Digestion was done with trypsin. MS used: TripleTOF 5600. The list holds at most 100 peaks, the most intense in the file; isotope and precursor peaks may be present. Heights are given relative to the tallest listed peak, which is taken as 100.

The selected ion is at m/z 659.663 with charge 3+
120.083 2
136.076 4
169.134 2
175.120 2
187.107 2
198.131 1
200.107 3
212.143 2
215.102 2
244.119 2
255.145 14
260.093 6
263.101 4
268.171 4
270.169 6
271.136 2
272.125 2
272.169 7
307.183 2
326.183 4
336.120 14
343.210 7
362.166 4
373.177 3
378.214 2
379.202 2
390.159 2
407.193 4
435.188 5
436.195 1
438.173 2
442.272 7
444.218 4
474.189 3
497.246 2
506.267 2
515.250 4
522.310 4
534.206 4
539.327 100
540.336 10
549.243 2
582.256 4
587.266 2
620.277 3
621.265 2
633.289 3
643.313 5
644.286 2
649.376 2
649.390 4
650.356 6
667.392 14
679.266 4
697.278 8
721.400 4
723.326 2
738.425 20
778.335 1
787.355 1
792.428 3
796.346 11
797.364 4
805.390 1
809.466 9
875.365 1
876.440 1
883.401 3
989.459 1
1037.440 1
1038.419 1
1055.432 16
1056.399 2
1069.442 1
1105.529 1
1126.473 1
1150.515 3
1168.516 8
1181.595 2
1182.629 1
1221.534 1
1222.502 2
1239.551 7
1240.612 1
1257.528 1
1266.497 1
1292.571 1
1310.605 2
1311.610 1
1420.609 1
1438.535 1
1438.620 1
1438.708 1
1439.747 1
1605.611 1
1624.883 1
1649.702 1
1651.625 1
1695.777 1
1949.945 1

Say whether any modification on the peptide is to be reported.
No modification to report.

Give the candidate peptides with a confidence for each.
YGDVFDVSGDLAAQPVAPR
Confidence in the match: near certain, 99%

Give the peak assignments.
539.33 y5 | 738.43 y7 | 1055.43 b10 | 255.15 y2-NH3 | 667.39 y6 | 336.12 b3 | 796.35 b7 | 809.47 y8 | 1168.52 b11 | 697.28 b6 | 1239.55 b12 | 343.21 y3 | 442.27 y4 | 272.17 y2 | 270.17 y5++ | 650.36 y6-NH3 | 435.19 b4 | 721.40 y7-NH3 | 582.26 b5 | 136.08 imm. Y | 407.19 a4 | 679.27 b6-H2O | 326.18 y3-NH3 | 522.31 y5-NH3 | 263.10 internal FD | 1150.52 b11-H2O | 792.43 y8-NH3 | 120.08 imm. F | 175.12 y1 | 187.11 internal VS | 1310.61 b13 | 272.13 internal GDV | 215.10 internal DV | 778.34 b7-H2O | 1292.57 b13-H2O | 1037.44 b10-H2O | 1221.53 b12-H2O | 436.20 b4 M+1 | 1311.61 b13 M+1